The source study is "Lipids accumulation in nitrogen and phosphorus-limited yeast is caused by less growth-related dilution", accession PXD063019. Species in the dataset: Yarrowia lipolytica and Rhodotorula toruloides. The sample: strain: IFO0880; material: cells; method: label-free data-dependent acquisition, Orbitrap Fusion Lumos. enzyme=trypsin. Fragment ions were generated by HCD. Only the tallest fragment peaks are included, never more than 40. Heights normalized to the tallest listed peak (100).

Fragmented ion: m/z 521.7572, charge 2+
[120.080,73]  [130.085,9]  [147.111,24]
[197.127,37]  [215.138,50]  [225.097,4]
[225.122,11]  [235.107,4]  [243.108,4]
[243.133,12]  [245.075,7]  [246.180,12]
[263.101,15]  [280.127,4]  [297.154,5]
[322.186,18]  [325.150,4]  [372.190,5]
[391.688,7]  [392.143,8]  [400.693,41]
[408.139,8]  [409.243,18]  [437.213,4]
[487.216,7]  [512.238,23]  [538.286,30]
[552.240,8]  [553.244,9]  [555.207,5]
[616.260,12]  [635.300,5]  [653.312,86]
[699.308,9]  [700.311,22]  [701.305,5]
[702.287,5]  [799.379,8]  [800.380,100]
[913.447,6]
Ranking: {"ELFDEYVK": "confident"}
PTMs: none | Error: -1.9 ppm | Share of listed intensity explained: 76% | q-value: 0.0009 | Stretches of unproven order: E1-L2
Marked peaks: 120.08 = imm(F) | 130.09 = y1-NH3+ | 147.11 = y1+ | 215.14 = a2+ | 225.12 = b2-H2O+ | 235.11 = int FD-CO | 243.13 = b2+ | 245.08 = int DE | 246.18 = y2+ | 263.10 = int FD | 372.19 = b3-H2O+ | 391.69 = y6-H2O++ | 392.14 = int FDE | 400.69 = y6++ | 408.14 = int DEY | 409.24 = y3+ | 487.22 = b4-H2O+ | 538.29 = y4+ | 555.21 = int FDEY | 616.26 = b5-H2O+ | 635.30 = y5-H2O+ | 653.31 = y5+ | 800.38 = y6+